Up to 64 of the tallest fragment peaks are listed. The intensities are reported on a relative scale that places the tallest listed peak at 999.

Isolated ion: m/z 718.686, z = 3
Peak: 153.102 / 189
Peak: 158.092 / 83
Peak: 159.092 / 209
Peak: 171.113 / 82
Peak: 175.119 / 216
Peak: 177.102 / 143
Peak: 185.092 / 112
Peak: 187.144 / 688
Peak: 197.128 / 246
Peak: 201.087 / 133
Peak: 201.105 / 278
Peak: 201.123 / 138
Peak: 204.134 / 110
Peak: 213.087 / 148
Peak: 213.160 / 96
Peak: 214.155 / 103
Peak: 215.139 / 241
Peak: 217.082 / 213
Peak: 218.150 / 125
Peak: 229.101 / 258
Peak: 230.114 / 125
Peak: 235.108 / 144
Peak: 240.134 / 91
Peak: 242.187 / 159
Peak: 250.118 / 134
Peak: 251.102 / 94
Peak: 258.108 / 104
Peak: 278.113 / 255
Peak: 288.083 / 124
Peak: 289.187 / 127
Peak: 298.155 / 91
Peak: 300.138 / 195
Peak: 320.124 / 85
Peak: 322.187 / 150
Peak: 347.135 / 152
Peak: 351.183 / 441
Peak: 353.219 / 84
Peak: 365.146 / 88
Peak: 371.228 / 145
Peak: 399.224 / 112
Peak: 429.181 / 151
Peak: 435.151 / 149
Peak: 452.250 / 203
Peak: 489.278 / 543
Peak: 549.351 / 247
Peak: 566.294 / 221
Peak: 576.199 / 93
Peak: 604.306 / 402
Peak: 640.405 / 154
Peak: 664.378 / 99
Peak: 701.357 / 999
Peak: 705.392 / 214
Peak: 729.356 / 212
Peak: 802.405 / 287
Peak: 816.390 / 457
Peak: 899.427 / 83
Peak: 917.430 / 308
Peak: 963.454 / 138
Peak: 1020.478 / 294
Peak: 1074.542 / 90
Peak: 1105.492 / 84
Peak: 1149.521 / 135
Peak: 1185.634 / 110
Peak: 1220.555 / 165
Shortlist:
1) LKELGVFGDDYDTPDGTGVR 99%
Modified residues: none | Calculated mass: 2153.0277 Da | Matched intensity: 36% | Backbone bonds with an ion: 10 of 19 | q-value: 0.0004
What each peak is:
Peak: 153.102 / 189 (unknown)
Peak: 158.092 / 83 (y1-NH3)
Peak: 159.092 / 209 (unknown)
Peak: 171.113 / 82 (unknown)
Peak: 175.119 / 216 (y1)
Peak: 177.102 / 143 (unknown)
Peak: 185.092 / 112 (unknown)
Peak: 187.144 / 688 (unknown)
Peak: 197.128 / 246 (unknown)
Peak: 201.087 / 133 (unknown)
Peak: 201.105 / 278 (unknown)
Peak: 201.123 / 138 (unknown)
Peak: 204.134 / 110 (unknown)
Peak: 213.087 / 148 (unknown)
Peak: 213.160 / 96 (unknown)
Peak: 214.155 / 103 (unknown)
Peak: 215.139 / 241 (unknown)
Peak: 217.082 / 213 (unknown)
Peak: 218.150 / 125 (unknown)
Peak: 229.101 / 258 (unknown)
Peak: 230.114 / 125 (unknown)
Peak: 235.108 / 144 (unknown)
Peak: 240.134 / 91 (unknown)
Peak: 242.187 / 159 (b2)
Peak: 250.118 / 134 (unknown)
Peak: 251.102 / 94 (unknown)
Peak: 258.108 / 104 (unknown)
Peak: 278.113 / 255 (unknown)
Peak: 288.083 / 124 (internal GDD)
Peak: 289.187 / 127 (unknown)
Peak: 298.155 / 91 (unknown)
Peak: 300.138 / 195 (unknown)
Peak: 320.124 / 85 (internal FGD)
Peak: 322.187 / 150 (unknown)
Peak: 347.135 / 152 (unknown)
Peak: 351.183 / 441 (y7++)
Peak: 353.219 / 84 (b3-H2O)
Peak: 365.146 / 88 (unknown)
Peak: 371.228 / 145 (b3)
Peak: 399.224 / 112 (internal ELGV)
Peak: 429.181 / 151 (unknown)
Peak: 435.151 / 149 (internal FGDD)
Peak: 452.250 / 203 (unknown)
Peak: 489.278 / 543 (y5)
Peak: 549.351 / 247 (unknown)
Peak: 566.294 / 221 (unknown)
Peak: 576.199 / 93 (unknown)
Peak: 604.306 / 402 (y6)
Peak: 640.405 / 154 (b6)
Peak: 664.378 / 99 (unknown)
Peak: 701.357 / 999 (y7)
Peak: 705.392 / 214 (unknown)
Peak: 729.356 / 212 (unknown)
Peak: 802.405 / 287 (y8)
Peak: 816.390 / 457 (unknown)
Peak: 899.427 / 83 (y9-H2O)
Peak: 917.430 / 308 (y9)
Peak: 963.454 / 138 (unknown)
Peak: 1020.478 / 294 (unknown)
Peak: 1074.542 / 90 (b10)
Peak: 1105.492 / 84 (unknown)
Peak: 1149.521 / 135 (unknown)
Peak: 1185.634 / 110 (unknown)
Peak: 1220.555 / 165 (unknown)

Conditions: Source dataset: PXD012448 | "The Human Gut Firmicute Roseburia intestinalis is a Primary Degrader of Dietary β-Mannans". Source organism: Roseburia intestinalis L1-82. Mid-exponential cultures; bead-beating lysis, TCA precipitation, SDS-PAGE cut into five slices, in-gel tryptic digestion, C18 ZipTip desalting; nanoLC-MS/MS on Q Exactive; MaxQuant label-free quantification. Peptides were produced with trypsin as the protease. Measured on Q Exactive (HCD).